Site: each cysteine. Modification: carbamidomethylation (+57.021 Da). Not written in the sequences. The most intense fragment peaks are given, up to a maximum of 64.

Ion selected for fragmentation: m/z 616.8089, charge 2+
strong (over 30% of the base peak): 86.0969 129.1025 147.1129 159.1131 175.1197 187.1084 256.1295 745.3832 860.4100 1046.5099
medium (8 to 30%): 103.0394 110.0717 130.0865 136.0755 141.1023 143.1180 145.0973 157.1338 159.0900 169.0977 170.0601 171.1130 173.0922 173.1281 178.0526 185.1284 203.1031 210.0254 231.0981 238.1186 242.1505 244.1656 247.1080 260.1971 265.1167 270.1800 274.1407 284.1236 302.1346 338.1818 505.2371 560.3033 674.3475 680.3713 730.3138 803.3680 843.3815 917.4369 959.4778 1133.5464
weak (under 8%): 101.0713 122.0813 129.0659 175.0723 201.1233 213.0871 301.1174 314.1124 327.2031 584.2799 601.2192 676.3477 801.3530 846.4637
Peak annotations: 147.11 [y1 +K] | 260.20 [y2 +I] | 560.30 [y5 +GNE] | 674.35 [y6 +N] | 745.38 [y7 +A] | 860.41 [y8 +D] | 959.48 [y9 +V] | 1046.51 [y10 +S] | 1133.55 [y11 +S] | 187.11 [b2 +VS] | 274.14 [b3 +S] | 129.10 [y1-H2O] | 130.09 [y1-NH3] | 843.38 [y8-NH3] | 169.10 [b2-H2O] | 256.13 [b3-H2O] | 159.11 [a2] | 175.07 [internal SS] | 284.12 [internal SVD-H2O] | 302.13 [internal SVD] | 86.10 [imm(L/I)]
Possible peptides:
#1 VSSVDANGNEIK 99%
Modified residues: none; Calculated mass: 1231.6044 Da; Explained intensity: 58%; Backbone bonds with an ion: 9 of 11; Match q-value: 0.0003; Protein's organism: Saccharomyces cerevisiae; Measured neutral mass: 1231.603 Da

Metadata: The study covers Chlamydomonas reinhardtii and Saccharomyces cerevisiae. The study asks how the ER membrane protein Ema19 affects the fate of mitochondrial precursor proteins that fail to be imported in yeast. Sample conditions: material: cell lysate; medium: full medium with 2% glucose; extract: GFP-Trap co-immunoprecipitation, on-bead tryptic digest. Digestion was done with trypsin. Analysis was carried out on Q Exactive HF. Charge deconvolution was applied to those fragments whose charge was readable.